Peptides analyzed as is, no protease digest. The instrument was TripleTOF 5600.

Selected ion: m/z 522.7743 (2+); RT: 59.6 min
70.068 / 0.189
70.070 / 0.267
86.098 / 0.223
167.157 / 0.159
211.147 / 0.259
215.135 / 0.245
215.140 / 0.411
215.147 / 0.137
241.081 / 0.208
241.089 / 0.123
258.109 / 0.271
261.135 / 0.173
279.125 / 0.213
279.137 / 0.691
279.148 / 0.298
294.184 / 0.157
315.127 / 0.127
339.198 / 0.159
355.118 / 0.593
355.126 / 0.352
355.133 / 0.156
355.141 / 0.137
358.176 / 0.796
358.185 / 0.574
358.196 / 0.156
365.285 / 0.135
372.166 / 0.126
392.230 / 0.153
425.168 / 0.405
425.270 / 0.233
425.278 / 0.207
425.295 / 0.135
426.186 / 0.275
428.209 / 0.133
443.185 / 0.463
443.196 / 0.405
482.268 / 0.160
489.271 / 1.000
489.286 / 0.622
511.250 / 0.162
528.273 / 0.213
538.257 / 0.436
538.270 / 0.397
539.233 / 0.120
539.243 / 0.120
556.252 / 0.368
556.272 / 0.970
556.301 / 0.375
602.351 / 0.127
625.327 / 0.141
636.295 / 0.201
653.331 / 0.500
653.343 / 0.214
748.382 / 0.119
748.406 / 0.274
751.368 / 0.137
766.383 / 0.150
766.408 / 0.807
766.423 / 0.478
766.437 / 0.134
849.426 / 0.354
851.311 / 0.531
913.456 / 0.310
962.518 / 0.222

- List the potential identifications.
  QENALPLM(+15.99)L
Match probability: 0.99

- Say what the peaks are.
  70.068 is Imm-P | 86.098 is Imm-L/I | 215.140 is y2-CH4SO | 241.081 is b2-NH3 | 258.109 is b2 | 279.137 is y2 | 315.127 is internal ENA | 355.126 is b3-NH3 | 358.176 is internal PLM(+15.99) | 425.278 is y4-CH4SO | 443.185 is b4 | 489.271 is y4 | 528.273 is a5 | 538.257 is b5-H2O | 539.243 is b5-NH3 | 556.272 is b5 | 602.351 is y5 | 625.327 is a6 | 636.295 is b6-NH3 | 653.331 is b6 | 748.406 is b7-H2O | 766.408 is b7 | 913.456 is b8